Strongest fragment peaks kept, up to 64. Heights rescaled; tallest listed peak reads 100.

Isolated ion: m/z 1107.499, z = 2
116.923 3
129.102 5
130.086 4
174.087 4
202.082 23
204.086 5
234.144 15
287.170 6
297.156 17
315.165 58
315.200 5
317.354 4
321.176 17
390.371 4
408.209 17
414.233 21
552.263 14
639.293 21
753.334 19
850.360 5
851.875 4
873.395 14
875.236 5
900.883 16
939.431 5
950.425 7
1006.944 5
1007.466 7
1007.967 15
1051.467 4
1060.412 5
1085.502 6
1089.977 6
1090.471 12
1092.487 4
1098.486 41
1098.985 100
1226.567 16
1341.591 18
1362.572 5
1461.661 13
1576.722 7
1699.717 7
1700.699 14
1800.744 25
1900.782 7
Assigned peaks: {"y_2 +SK": 234.144, "y_3 +S": 321.176, "y_4 +S": 408.209, "y_6 +GS": 552.263, "y_7 +S": 639.293, "y_8 +N": 753.334, "y_10 +SV": 939.431, "y_12 +RM": 1226.567, "y_13 +D": 1341.591, "y_17": 1699.717, "y_17²⁺": 850.360, "y_18 +T": 1800.744, "y_18²⁺": 900.883, "y_19²⁺ +V": 950.425, "y_20²⁺ +L": 1006.944, "b_2 +NS": 202.082, "b_3 +L": 315.165, "b_4 +V": 414.233, "b_9": 873.395, "b_13": 1362.572, "b_14 +V": 1461.661, "y_1-H2O": 129.102, "y_1-NH3": 130.086, "b_3-H2O": 297.156, "b_17-NH3²⁺": 851.875, "a_2": 174.087, "a_3": 287.170, "prec-H2O²⁺": 1098.486, "prec-NH3²⁺": 1098.985}
ID: NSLVTGGEDDRMSVNSGSSSSK, probability 99%
Formula: C85H144N28O39S; Protein match: Cohesin subunit SA-1 (STAG1, Q8WVM7); Precursor neutral mass: 2212.983 Da

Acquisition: Sample species: Homo sapiens. Sample conditions: extract: whole proteome; method: triplex SILAC (light/medium/heavy), basic reversed-phase fractionation, Q Exactive; silac mix: light lenalidomide 1 uM, medium lenalidomide 10 uM, heavy DMSO; fraction: 13. Digestion of the proteins employed trypsin. Tandem mass spectra were obtained by HCD.